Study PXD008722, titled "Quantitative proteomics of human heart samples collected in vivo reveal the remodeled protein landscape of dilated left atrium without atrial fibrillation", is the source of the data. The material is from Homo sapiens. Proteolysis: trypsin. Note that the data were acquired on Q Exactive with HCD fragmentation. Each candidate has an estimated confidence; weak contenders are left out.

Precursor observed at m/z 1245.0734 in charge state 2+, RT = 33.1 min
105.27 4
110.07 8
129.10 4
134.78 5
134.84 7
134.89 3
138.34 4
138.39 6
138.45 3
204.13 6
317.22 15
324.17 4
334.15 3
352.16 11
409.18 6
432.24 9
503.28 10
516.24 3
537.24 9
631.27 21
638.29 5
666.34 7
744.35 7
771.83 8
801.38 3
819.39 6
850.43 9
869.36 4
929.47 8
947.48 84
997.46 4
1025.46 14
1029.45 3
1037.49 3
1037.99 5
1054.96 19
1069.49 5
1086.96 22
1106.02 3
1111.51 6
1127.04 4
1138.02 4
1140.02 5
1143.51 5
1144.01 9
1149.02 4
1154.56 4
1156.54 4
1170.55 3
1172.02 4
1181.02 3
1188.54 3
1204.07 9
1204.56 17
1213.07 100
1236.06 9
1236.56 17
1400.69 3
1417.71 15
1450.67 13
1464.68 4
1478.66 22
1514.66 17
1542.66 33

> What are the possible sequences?
[Acetyl]-ATHGQTC[Carbamidomethyl]ARPM[Oxidation]C[Carbamidomethyl]IPPSYADLGK
Confidence: very strong, 99%

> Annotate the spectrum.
{"110.07": "Imm-H", "129.10": "y1-H2O", "204.13": "y2", "317.22": "y3", "324.17": "a3", "334.15": "b3-H2O", "352.16": "b3", "409.18": "b4", "432.24": "y4", "503.28": "y5", "516.24": "int(PPSYA)", "537.24": "b5", "631.27": "int(PPSYAD)", "638.29": "b6", "666.34": "y6", "771.83": "b13 2+", "850.43": "y8", "869.36": "b8", "929.47": "y9-H2O", "947.48": "y9", "997.46": "a9", "1025.46": "b9", "1029.45": "b18 2+", "1037.49": "y19-CH4SO 2+", "1037.99": "y19-CH4SO 2+ M+1", "1069.49": "y19 2+", "1086.96": "b19 2+", "1106.02": "y20-CH4SO 2+", "1138.02": "y20 2+", "1143.51": "b20 2+", "1144.01": "b20 2+ M+1", "1156.54": "y21-CH4SO 2+", "1172.02": "b21 2+", "1188.54": "y21 2+", "1213.07": "precursor-CH4SO 2+", "1236.06": "precursor-H2O 2+", "1236.56": "precursor-NH3 2+", "1400.69": "y13-CH4SO", "1464.68": "y13", "1478.66": "b13-CH4SO", "1514.66": "a13", "1542.66": "b13"}

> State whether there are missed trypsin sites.
No missed cleavages.

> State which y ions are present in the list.
y2, y3, y4, y5, y6, y8, y9, y13, y19, y20 and y21.

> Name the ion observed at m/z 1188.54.
m/z 1188.54 corresponds to y21 2+, i.e. the last 21 residues (THGQTCARPMCIPPSYADLGK), charge 2+.